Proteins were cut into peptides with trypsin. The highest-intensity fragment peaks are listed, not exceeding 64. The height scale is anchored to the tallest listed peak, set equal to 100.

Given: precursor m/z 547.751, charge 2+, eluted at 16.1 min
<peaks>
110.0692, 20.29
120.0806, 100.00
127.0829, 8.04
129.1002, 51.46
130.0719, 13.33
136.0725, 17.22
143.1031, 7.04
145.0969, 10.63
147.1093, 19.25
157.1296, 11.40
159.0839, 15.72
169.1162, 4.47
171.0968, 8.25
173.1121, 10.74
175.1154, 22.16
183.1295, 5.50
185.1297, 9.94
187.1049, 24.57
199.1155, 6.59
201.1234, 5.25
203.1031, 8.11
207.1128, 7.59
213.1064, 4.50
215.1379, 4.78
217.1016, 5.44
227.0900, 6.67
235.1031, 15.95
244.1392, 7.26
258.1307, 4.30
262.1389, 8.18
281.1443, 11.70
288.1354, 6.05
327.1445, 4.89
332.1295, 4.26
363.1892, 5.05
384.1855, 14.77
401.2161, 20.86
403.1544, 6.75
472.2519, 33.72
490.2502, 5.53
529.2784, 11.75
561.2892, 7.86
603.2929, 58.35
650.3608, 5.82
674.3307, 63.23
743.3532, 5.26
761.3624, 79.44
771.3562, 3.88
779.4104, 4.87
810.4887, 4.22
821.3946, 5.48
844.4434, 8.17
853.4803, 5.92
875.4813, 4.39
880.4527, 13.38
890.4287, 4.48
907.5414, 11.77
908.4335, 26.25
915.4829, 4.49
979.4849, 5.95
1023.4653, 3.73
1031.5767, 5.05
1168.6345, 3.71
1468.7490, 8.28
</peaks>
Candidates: {"ADFSAMAPER": "99%"}
Modifications: none | Elemental formula: C46H71N13O16S
Identified fragments: immonium F 120.0806; y3-NH3 384.1855; y3 401.2161; y4 472.2519; y5 603.2929; y6 674.3307; y7-H2O 743.3532; y7 761.3624; y8-H2O 890.4287; y8 908.4335; y9 1023.4653